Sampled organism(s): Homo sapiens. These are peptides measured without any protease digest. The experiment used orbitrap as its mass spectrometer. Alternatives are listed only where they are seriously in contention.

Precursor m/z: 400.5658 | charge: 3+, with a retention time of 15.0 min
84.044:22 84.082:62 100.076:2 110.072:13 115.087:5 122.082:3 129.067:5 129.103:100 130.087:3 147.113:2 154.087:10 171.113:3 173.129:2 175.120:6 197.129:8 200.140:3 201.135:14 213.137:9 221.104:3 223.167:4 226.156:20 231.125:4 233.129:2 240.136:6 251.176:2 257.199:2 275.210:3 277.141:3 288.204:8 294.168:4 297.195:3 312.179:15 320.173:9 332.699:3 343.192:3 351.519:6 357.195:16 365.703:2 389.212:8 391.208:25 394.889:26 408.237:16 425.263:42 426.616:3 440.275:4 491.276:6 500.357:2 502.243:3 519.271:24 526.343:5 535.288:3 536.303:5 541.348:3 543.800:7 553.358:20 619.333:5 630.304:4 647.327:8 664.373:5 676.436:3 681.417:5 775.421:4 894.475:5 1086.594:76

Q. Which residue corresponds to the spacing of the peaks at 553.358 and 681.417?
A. A residue mass of 128.059, that of glutamine (Q), matches the observed gap of 128.059.

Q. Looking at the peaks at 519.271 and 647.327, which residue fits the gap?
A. With a residue mass of 128.059, glutamine (Q) matches the gap of 128.056.

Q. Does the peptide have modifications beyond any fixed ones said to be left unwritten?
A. Negative.

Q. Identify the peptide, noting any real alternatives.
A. RYAQQKHRI (99%)

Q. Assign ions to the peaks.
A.
- 84.044: immonium Q-NH3
- 84.082: immonium K-NH3
- 110.072: immonium H
- 213.137: y3^2
- 288.204: y2
- 320.173: b2
- 332.699: y5-NH3^2
- 391.208: b3
- 394.889: prec-NH3^3
- 408.237: y3-NH3
- 425.263: y3
- 491.276: a4
- 502.243: b4-NH3
- 519.271: b4
- 553.358: y4
- 619.333: a5
- 630.304: b5-NH3
- 647.327: b5
- 681.417: y5
- 775.421: b6
- 894.475: b7-H2O

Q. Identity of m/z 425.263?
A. Ion y3 is the peak at m/z 425.263: the last 3 residues (HRI), charge 1+.

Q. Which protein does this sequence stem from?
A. Protein deacetylase HDAC6 (HDAC6, Q9UBN7), residues 236 to 244.